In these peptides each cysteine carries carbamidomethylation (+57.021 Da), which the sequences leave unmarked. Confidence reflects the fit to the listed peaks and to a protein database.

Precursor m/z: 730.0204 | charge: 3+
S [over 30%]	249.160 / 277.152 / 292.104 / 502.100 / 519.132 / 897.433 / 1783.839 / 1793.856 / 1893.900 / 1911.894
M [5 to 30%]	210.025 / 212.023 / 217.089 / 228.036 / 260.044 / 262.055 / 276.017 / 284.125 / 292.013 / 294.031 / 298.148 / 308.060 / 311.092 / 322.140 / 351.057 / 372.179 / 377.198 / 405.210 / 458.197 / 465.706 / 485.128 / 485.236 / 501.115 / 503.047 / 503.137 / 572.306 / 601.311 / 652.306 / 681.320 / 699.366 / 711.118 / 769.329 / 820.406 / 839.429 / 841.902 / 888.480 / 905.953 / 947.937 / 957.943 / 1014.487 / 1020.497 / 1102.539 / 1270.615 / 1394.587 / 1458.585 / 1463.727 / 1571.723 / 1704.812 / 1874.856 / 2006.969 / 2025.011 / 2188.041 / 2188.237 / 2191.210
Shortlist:
1) YLQTIRPFCNDVETFER	probable, 90%
Elemental formula: C97H146N26O30S | Calculated monoisotopic mass: 2187.0419 Da | Precursor mass error: -1.1 ppm | Matched intensity: 31% | Bonds covered: 5 of 16 | Order not fixed by the main ion series: I5-V12, E13-R17
Fragment assignments: 249.160 = a2, 277.152 = b2, 405.210 = b3, 681.320 = y5, 841.902 = y13++, 947.937 = y15-NH3++, 1783.839 = y14, 1893.900 = y15-H2O, 1911.894 = y15, 2006.969 = y16-H2O, 2025.011 = y16, 2188.041 = prec

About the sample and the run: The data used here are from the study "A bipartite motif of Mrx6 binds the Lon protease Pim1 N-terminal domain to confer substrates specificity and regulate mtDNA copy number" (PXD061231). organism=Saccharomyces cerevisiae. Sample details: material: mitochondria. The peptides come from proteins digested with trypsin. What were the spectra measured on? impact II. Peaks come from MaxQuant's processed lists, in which most multiply charged fragments are given as 1+.